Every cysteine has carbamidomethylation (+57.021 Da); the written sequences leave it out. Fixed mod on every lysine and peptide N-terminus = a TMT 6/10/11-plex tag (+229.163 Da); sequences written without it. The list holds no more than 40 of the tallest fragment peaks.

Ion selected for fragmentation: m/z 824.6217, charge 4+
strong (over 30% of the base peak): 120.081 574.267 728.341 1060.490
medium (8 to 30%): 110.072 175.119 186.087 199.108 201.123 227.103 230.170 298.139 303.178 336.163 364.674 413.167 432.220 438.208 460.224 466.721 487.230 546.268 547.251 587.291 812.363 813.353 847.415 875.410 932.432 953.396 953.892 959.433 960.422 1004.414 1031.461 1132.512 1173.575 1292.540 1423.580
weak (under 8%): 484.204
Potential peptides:
1) DDNPGFGQLVTPEADAM(ox)CTAFHEN(deam)EQR [50%]
2) DDNPGFGQLVTP(ox)EADAMCTAFHEN(deam)EQR [45%]
Protein's organism: Felis catus
Precursor neutral mass: 3294.458 Da
Assignments (first sequence): 120.081 -> Imm-F | 728.341 -> b5 | 574.267 -> b3 | 1060.490 -> b8 | 227.103 -> int. PE | 199.108 -> int. TP | 460.224 -> b2 | 413.167 -> int. PEAD | 875.410 -> b6 | 303.178 -> y2 | 186.087 -> int. GQ | 932.432 -> b7 | 432.220 -> y3 | 813.353 -> y6 | 298.139 -> int. PEA | 1292.540 -> y10 | 110.072 -> Imm-H | 175.119 -> y1 | 960.422 -> y7 | 546.268 -> a3 | 1031.461 -> y8 | 487.230 -> int. PGFGQ | 1132.512 -> y9 | 847.415 -> a6 | 1173.575 -> b9 | 547.251 -> y4 | 230.170 -> cleaved tag | 201.123 -> int. VT | 484.204 -> int. PEADA

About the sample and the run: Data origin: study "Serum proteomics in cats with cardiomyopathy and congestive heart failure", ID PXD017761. The sample comes from Felis catus. The study looks for serum protein biomarkers of feline primary cardiomyopathy with congestive heart failure. Serum from cats with cardiomyopathy and congestive heart failure, cats with asymptomatic cardiomyopathy and healthy cats was compared by TMT-based quantitative proteomics. Each run is a TMT sixplex pool of five samples plus a pooled internal standard. Sample conditions: material: serum. The digesting enzyme was trypsin. The spectra were recorded on Q Exactive.